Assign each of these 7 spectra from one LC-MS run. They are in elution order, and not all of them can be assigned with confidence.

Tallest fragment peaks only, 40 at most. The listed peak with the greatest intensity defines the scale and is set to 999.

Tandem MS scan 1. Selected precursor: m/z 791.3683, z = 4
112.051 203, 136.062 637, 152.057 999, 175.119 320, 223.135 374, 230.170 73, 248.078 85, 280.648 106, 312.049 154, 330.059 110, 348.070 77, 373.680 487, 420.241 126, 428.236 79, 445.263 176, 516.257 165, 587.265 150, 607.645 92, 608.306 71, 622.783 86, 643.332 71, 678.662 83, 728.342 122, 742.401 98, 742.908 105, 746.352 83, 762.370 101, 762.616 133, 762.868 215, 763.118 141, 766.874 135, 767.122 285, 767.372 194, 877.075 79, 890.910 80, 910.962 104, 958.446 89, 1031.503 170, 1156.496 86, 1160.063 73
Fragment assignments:
ion	m/z
y1	175.12
y4	445.26
y4^2	223.14
y5^2	280.65
y7	746.35
y7^2	373.68
y12^2	587.27
y13^2	622.78
y19^2	890.91
y21^3	678.66
b1	420.24
y4-17	428.24
y7-18	728.34
y12-17	1156.50
b7-98	1031.50
b7-98^2	516.26
b15-98^2	910.96
b21-98^2	1160.06
precursor-98^4	766.87
precursor-98^4+i	767.12
precursor-98^4+2i	767.37
Call: [TMTpro]-DGAERES[Phospho]PRPPAAAEAPAGSDGEDGGRR
Confidence: probable
Calculated mass: 3161.4448 Da; Source protein: La-related protein 1 (Larp1, Q6ZQ58); Neutral mass: 3161.444 Da; Order not shown by the fragments: G2-S7, P8-R9, P10-E15, P17-D21, G22-E23, G25-R27

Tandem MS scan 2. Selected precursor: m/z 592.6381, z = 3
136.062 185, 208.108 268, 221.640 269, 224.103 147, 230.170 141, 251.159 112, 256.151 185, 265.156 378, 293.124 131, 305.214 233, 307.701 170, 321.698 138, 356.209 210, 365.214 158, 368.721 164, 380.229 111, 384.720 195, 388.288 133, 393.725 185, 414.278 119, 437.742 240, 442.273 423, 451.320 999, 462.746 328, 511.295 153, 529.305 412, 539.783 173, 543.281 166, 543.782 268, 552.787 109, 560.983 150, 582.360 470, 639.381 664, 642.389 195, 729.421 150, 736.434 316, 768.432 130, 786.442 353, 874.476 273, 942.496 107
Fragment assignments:
ion	m/z
y1	451.32
y2	582.36
y3	639.38
y4	736.43
y4^2	368.72
b1	442.27
b1^2	221.64
b2	529.31
b2^2	265.16
b3	642.39
b3^2	321.70
b4	729.42
b4^2	365.21
b5	786.44
b5^2	393.73
b2-18	511.30
b2-18^2	256.15
b4-18^2	356.21
b5-18	768.43
b5-18^2	384.72
b7-98	942.50
a1	414.28
whole tag	305.21
Call: [TMTpro]-HSLSGSS[Phospho]PGMK[TMTpro]
Confidence: probable
Not ruled out: [TMTpro]-HSLSGS[Phospho]SPGMK[TMTpro], unlikely
The site of the modification is ambiguous.
Calculated mass: 1774.8934 Da; Source protein: Serine/arginine repetitive matrix protein 2 (Srrm2, Q8BTI8); Neutral mass: 1774.892 Da; Order not shown by the fragments: S6-S7

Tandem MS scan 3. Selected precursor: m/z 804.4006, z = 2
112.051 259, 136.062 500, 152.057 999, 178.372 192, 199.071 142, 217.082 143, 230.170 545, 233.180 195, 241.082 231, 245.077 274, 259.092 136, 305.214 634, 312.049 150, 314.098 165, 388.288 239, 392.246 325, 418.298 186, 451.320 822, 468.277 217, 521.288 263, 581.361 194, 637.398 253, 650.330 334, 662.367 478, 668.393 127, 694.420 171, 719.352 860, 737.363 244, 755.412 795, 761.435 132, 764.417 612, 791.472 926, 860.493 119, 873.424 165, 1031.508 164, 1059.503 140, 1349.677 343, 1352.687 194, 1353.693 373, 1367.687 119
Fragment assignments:
ion	m/z
y1	451.32
y2	637.40
y3	694.42
y4	791.47
b1	392.25
b2	521.29
b3	650.33
y5-98	860.49
b4-98	719.35
b6-98	873.42
b7-98	1059.50
precursor-98^2	755.41
whole tag	305.21
Call: [TMTpro]-SEES[Phospho]PGWK[TMTpro]
Confidence: confident
Calculated mass: 1606.7889 Da; Source protein: RRP15-like protein (Rrp15, Q9CYX7); Neutral mass: 1606.787 Da; Order not shown by the fragments: none

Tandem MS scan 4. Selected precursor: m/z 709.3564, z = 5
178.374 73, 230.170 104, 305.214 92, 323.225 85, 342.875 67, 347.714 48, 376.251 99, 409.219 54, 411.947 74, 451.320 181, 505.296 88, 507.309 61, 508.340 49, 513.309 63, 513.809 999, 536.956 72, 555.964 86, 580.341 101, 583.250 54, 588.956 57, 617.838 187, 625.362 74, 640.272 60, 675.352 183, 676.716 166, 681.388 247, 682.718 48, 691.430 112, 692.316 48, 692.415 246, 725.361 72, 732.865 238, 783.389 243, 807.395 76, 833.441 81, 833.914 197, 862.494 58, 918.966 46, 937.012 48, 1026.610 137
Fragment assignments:
ion	m/z
y1	451.32
y2	508.34
y5	862.49
y8^2	617.84
y9^2	675.35
y10^2	732.87
y11^2	783.39
y12^2	833.91
y14^2	918.97
b7-98	1026.61
b7-98^2	513.81
b13-98^2	833.44
int. PPWSD	583.25
int. PPWSDG	640.27
whole tag	305.21
Call: [TMTpro]-RAPTRGT[Phospho]PPWSDGLTTDDSERPQEGK[TMTpro]
Confidence: probable
Not ruled out: [TMTpro]-RAPT[Phospho]RGTPPWSDGLTTDDSERPQEGK[TMTpro], unlikely
The site of the modification is ambiguous.
Calculated mass: 3541.7448 Da; Source protein: Rab-like protein 6 (Rabl6, Q5U3K5); Neutral mass: 3541.746 Da; Order not shown by the fragments: R1-D12, G13-L14, S19-R21, P22-E24

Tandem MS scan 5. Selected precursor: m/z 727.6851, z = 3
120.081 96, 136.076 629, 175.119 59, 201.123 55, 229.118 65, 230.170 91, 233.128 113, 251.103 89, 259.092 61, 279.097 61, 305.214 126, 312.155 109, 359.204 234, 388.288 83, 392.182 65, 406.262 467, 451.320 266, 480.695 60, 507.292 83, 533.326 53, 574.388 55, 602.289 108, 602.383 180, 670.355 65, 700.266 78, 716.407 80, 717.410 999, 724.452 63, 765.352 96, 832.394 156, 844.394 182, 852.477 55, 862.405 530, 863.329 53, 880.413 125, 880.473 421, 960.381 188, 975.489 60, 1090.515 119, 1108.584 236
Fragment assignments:
ion	m/z
y1	175.12
y3	359.20
y6	700.27
y7	863.33
y8	960.38
y8^2	480.70
b1	406.26
b3	602.38
b4	717.41
b5	880.47
b7	1108.58
y6-98	602.29
y7-98	765.35
y8-98	862.41
y9-98	975.49
y10-98	1090.52
a3	574.39
a5	852.48
int. ID-28	201.12
int. ID	229.12
int. YS	251.10
int. DY	279.10
int. PVD	312.16
int. DYI	392.18
imm Y	136.08
whole tag	305.21
Call: [TMTpro]-TPVDYIDLPYSSS[Phospho]PSR
Confidence: likely
Not ruled out: [TMTpro]-TPVDYIDLPYSS[Phospho]SPSR, unlikely; [TMTpro]-TPVDYIDLPYS[Phospho]SSPSR, unlikely
The site of the modification is ambiguous.
Source protein: Sorbin and SH3 domain-containing protein 1 (Sorbs1, Q62417); Neutral mass: 2180.033 Da

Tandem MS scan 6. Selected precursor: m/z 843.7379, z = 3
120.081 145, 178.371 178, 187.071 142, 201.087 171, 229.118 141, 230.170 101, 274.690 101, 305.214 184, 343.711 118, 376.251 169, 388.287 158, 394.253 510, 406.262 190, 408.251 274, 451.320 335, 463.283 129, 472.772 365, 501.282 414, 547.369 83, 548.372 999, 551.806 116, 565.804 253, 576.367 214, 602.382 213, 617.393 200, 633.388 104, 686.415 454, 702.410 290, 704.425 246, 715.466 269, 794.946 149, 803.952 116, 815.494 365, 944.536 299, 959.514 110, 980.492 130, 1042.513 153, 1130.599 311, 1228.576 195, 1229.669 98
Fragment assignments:
ion	m/z
y1	451.32
y2	548.37
y2^2	274.69
b1	376.25
b2	463.28
b3	576.37
b4	633.39
b7	1042.51
b9	1228.58
y3-98	617.39
y4-98	704.43
b5-98	702.41
b6-98	815.49
b7-98	944.54
b9-98	1130.60
b10-98	1229.67
int. EG	187.07
int. EA	201.09
int. EV	229.12
whole tag	305.21
Call: [TMTpro]-ASLGS[Phospho]LEGEVEAEASS[Phospho]PK[TMTpro]
Confidence: probable
Calculated mass: 2528.1945 Da; Source protein: AHNAK nucleoprotein (Ahnak, E9Q616); Neutral mass: 2528.192 Da; Order not shown by the fragments: S5-E7, G8-E9, V10-S16

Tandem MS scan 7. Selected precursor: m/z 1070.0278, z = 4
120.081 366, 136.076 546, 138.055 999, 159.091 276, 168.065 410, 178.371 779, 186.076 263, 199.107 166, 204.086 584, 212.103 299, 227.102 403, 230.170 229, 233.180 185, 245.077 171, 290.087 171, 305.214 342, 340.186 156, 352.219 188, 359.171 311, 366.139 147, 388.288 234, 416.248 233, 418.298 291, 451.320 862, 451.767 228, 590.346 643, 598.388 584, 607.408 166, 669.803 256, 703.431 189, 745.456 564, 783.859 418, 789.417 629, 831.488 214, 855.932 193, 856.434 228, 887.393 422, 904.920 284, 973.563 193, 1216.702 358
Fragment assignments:
ion	m/z
y1	451.32
y2	598.39
y3	745.46
y7	1216.70
b5	887.39
b10^2	669.80
b12^2	783.86
b14^2	904.92
b5-98	789.42
b14-98^2	855.93
int. PEI	340.19
int. PNF	359.17
imm F	120.08
imm Y	136.08
whole tag	305.21
b14-98^2+i	856.43
Call: [TMTpro]-SRGS[Phospho]DPPAADVEIEYVTEEPEIYEPNFIFFK[TMTpro]
Confidence: likely
Not ruled out: [TMTpro]-S[Phospho]RGSDPPAADVEIEYVTEEPEIYEPNFIFFK[TMTpro], unlikely
The site of the modification is ambiguous.
Source protein: Splicing factor 3B subunit 2 (Sf3b2, Q3UJB0); Neutral mass: 4276.082 Da

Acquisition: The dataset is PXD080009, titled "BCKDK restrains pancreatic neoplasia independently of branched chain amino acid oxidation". Sample species: Mus musculus. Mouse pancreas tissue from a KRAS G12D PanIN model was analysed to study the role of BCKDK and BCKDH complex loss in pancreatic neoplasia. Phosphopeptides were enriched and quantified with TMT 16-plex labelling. Experimental condition: material: pancreas tissue; extract: phosphopeptide enrichment (Fe-NTA). Proteolytic enzyme: trypsin. Instrument: Orbitrap Fusion Lumos (fragmentation by HCD).